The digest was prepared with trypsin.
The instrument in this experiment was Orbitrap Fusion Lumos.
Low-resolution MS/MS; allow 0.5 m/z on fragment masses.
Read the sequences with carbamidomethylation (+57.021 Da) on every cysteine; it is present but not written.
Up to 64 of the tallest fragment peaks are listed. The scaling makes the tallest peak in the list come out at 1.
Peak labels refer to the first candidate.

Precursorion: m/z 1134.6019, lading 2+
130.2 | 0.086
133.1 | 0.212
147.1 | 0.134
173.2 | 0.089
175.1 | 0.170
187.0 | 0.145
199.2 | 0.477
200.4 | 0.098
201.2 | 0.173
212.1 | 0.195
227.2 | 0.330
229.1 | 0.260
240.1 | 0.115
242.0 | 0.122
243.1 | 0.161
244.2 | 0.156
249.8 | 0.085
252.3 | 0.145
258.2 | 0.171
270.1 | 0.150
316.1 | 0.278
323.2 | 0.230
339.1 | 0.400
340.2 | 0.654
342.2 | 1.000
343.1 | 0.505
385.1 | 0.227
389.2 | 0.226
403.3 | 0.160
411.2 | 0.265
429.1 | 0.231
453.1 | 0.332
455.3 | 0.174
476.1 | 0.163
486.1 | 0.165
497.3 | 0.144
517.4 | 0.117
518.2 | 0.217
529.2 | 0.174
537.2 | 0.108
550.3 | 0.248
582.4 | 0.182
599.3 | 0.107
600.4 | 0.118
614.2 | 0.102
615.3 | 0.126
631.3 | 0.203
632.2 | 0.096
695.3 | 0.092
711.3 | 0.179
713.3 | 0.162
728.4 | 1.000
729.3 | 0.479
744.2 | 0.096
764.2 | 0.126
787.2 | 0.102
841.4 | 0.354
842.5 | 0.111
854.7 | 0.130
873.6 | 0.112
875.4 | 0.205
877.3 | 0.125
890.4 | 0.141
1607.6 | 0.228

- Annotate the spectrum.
  y1 +K = 147.1; y3 +IE = 389.2; y4 +K = 517.4; y5 +N = 631.3; y6 +P = 728.4; y7 +F = 875.4; b2 +IL = 227.2; b3 +D = 342.2; b4 +L = 455.3; b8 = 877.3; y2-H2O = 258.2; y6-NH3 = 711.3; a2 = 199.2; y5 isotope = 632.2; y6 isotope = 729.3

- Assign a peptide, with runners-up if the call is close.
  ILDLSSTFLMGTNFPNKIEK
Estimated probability: 99%

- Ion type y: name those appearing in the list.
  y1, y3, y4, y5, y6 and y7.